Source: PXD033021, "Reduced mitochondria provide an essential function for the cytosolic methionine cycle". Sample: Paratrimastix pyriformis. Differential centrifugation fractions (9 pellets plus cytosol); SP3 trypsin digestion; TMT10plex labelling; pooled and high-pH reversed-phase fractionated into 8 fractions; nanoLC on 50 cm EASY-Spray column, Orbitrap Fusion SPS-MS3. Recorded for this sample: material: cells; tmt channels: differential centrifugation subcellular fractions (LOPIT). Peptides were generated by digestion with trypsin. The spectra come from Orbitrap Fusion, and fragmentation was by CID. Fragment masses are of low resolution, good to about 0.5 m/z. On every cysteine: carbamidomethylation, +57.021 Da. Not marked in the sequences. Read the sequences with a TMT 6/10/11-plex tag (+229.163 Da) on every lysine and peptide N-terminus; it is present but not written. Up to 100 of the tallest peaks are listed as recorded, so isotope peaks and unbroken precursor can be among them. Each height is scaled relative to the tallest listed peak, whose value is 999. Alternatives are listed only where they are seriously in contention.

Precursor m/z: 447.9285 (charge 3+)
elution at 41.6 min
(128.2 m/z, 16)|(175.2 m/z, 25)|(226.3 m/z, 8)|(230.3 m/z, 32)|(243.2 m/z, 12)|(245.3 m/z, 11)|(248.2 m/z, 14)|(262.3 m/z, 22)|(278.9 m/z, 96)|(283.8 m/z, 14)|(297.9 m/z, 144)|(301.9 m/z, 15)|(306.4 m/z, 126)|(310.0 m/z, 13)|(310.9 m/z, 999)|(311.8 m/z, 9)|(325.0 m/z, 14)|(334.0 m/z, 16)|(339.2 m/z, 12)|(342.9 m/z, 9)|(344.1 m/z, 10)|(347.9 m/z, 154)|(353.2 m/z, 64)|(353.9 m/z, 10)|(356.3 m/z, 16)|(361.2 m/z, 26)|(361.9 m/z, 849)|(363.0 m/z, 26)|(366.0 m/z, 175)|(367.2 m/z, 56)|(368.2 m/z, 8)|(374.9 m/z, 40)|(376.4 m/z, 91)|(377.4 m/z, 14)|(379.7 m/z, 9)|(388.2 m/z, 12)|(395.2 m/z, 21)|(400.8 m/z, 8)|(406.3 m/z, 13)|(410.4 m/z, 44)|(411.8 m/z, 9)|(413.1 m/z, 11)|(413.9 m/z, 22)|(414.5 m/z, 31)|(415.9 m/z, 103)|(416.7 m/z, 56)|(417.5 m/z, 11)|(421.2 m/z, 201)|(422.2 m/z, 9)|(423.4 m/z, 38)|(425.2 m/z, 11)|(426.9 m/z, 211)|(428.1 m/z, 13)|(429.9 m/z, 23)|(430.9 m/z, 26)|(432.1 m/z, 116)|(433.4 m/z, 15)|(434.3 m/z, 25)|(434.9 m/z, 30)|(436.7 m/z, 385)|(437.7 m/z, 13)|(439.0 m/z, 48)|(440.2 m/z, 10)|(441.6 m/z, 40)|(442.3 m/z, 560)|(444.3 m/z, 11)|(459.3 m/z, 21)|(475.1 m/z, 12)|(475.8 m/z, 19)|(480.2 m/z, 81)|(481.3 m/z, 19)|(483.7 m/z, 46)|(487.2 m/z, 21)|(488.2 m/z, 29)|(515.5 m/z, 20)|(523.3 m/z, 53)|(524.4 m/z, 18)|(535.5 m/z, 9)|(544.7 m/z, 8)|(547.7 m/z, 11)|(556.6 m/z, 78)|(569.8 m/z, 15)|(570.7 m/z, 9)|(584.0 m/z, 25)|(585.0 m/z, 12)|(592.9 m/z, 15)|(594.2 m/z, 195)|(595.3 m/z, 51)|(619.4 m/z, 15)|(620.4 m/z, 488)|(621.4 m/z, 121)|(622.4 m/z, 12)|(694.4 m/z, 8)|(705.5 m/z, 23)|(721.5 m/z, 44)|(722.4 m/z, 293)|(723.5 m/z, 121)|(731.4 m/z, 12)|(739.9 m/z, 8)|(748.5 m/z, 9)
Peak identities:
297.9,b3^2
310.9,y3^2
361.9,b4^2
367.2,b1
368.2,b1 isotope
374.9,y4^2
376.4,y1
377.4,y1 isotope
410.4,b5^2
432.1,y5^2
442.3,prec-H2O^3
480.2,b2
481.3,b2 isotope
523.3,y2
524.4,y2 isotope
594.2,b3
595.3,b3 isotope
620.4,y3
621.4,y3 isotope
722.4,b4
723.5,b4 isotope
Rank 1: HLNQPM(ox)K - confident
Formula: C53[13C]8H102N14[15N]2O15S; Mass error: -0.3 ppm; Protein match: NAD-dependent epimerase/dehydratase family protein (PAPYR_2414, A0ABQ8USP5); Protein positions: 5731-5737; Protein's organism: Paratrimastix pyriformis; Observed mass: 1340.764 Da